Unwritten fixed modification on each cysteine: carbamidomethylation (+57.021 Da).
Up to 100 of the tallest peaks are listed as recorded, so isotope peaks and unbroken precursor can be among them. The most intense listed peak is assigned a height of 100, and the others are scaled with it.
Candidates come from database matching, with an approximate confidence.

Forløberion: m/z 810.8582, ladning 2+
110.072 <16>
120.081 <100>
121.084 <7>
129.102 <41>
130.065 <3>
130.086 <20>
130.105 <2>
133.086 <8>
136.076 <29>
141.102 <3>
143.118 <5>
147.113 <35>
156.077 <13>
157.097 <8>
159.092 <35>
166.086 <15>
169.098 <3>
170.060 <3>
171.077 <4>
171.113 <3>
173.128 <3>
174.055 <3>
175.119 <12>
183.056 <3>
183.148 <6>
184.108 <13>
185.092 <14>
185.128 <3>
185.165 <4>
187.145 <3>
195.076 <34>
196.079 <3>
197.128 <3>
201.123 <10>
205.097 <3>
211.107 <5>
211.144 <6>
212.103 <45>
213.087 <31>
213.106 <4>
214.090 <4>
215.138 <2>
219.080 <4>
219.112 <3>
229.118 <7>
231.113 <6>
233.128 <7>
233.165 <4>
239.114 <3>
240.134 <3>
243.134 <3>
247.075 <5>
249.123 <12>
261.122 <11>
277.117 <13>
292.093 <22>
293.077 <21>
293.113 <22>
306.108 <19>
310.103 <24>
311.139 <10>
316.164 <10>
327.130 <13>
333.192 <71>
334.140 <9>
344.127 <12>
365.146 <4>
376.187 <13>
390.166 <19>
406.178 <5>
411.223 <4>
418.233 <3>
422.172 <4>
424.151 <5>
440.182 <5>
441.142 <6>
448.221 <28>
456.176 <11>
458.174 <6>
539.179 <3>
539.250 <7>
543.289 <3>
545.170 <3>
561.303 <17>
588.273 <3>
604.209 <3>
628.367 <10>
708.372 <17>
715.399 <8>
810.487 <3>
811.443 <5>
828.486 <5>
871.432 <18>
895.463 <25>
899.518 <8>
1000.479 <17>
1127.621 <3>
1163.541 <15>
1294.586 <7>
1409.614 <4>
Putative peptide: NPDMYEYFLDWK [almost certain]
Theoretical neutral mass: 1619.6966 Da
Error: +3.2 ppm
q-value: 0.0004
Observed mass: 1619.702 Da
Residues the ladder does not order: N1-P2
Peak annotations:
F immonium: 120.081
F immonium 13C: 121.084
y1-H2O: 129.102
y1-NH3: 130.086
y1-H2O 13C: 130.105
Y immonium: 136.076
y1: 147.113
W immonium: 159.092
a2: 184.108
internal PD-CO: 185.092
b2-NH3: 195.076
b2-NH3 13C: 196.079
internal LD-CO: 201.123
b2: 212.103
internal PD: 213.087
b2 13C: 213.106
internal PD 13C: 214.090
internal DM-CO: 219.080
internal LD: 229.118
internal DM: 247.075
internal YE: 293.113
b3-NH3: 310.103
internal YF: 311.139
y2-NH3: 316.164
b3: 327.130
y2: 333.192
internal PDM: 344.127
internal FLD: 376.187
internal EYF-H2O: 422.172
internal MYE: 424.151
internal EYF: 440.182
b4-NH3: 441.142
y3: 448.221
internal YEY: 456.176
b4: 458.174
internal DMYE: 539.179
internal YFLD: 539.250
y4-H2O: 543.289
y4: 561.303
b5-NH3: 604.209
y5: 708.372
y6: 871.432
y7: 1000.479
y8: 1163.541
y9: 1294.586
y10: 1409.614

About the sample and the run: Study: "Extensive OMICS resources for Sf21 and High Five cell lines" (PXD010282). Species listed for the study: Spodoptera frugiperda and Trichoplusia ni. Experimental condition: strain: Sf21; material: cells; extract: tryptic peptides, high pH reversed-phase prefractionated; method: MaxQuant Andromeda peak list, HCD FTMS. Cleavage enzyme: trypsin. Fragment peaks have been charge-reduced to 1+ wherever their charge could be determined.